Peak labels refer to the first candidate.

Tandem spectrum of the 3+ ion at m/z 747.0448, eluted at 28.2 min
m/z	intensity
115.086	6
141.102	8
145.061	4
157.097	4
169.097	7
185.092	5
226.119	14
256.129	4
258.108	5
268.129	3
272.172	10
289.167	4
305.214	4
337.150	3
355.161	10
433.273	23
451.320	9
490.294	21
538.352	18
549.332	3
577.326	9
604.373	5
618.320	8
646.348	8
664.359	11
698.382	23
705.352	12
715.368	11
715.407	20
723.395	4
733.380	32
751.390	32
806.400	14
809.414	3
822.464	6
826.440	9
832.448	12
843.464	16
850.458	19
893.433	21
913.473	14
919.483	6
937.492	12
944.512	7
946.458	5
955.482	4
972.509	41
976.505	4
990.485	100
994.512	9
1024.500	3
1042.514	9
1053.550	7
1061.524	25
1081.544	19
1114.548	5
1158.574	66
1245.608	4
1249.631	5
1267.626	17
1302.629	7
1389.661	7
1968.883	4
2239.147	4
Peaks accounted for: 272.172 = y(2), 618.320 = y(6), 705.352 = y(7), 806.400 = y(8), 893.433 = y(9), 990.485 = y(10), 1061.524 = y(11), 1158.574 = y(12), 1245.608 = y(13), 1302.629 = y(14), 1389.661 = y(15), 433.273 = b(1), 490.294 = b(2), 577.326 = b(3), 664.359 = b(4), 751.390 = b(5), 850.458 = b(6), 937.492 = b(7), 994.512 = b(8), 1081.544 = b(9), 1249.631 = b(11), 646.348 = b(4)-H2O, 733.380 = b(5)-H2O, 832.448 = b(6)-H2O, 919.483 = b(7)-H2O, 976.505 = b(8)-H2O, 549.332 = a(3), 723.395 = a(5), 822.464 = a(6), 1053.550 = a(9), 141.102 = PA-CO internal, 145.061 = GS internal, 157.097 = SP-CO internal, 169.097 = PA internal, 185.092 = SP internal, 256.129 = SPA internal, 305.214 = intact tag
Peptide: [TMTpro]-QGSSSVSGSPAPSTSGTSTPR
Conf.: 99%
Alternatives: none found
PTMs: a TMTpro tag on the N-terminus; Theoretical neutral mass: 2238.1049 Da; Precursor mass error: +3.4 ppm; Backbone bonds with an ion: 16 of 20

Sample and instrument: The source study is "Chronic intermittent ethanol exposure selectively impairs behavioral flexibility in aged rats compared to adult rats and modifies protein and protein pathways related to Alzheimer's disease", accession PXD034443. Sample source (organism): Rattus norvegicus. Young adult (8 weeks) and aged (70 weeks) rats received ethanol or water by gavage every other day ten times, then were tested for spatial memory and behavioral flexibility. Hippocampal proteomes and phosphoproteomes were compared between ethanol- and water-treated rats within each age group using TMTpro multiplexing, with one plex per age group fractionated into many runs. Recorded for this sample: material: hippocampus; time: aged (70 weeks old at start); tmt mix: ethanol gavage and water gavage rats; fraction: 16. Proteins were subjected to digestion with trypsin. Spectra were acquired on Q Exactive HF.